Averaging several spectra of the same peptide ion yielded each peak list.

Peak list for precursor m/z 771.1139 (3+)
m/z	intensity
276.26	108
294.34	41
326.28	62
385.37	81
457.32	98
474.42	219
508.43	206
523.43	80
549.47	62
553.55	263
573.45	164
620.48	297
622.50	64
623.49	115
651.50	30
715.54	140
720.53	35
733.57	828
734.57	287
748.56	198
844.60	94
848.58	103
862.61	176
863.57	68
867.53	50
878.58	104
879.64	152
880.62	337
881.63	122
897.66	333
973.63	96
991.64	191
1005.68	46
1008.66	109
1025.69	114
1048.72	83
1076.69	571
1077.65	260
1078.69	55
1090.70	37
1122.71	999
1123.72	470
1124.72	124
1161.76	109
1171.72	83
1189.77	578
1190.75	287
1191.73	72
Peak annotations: [(276.26, "y2"), (385.37, "y7²⁺"), (457.32, "b4"), (474.42, "y4"), (573.45, "y5"), (848.58, "b8-H2O"), (879.64, "y16²⁺ or y8-H2O"), (880.62, "y8-NH3"), (881.63, "y8-NH3 iso1"), (897.66, "y8"), (1008.66, "y9-NH3"), (1025.69, "y9"), (1076.69, "b10"), (1077.65, "b10 iso1"), (1122.71, "y10"), (1123.72, "y10 iso1"), (1171.72, "b11-H2O"), (1189.77, "b11"), (1190.75, "b11 iso1")]
Candidate sequences:
- VVEEPKPSPLLPQQPVVVVEK (very strong, 99%)
Formula: C107H179N25O31
Calculated mass: 2310.3199 Da
Explained intensity: 56%
Bond coverage: 9 of 20
Order not fixed by the main ion series: V1-E4, P5-L10, P15-V16, E20-K21

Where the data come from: Sample organism: Zea mays. Fragmentation by HCD. Low-resolution MS/MS; allow 0.5 m/z on fragment masses.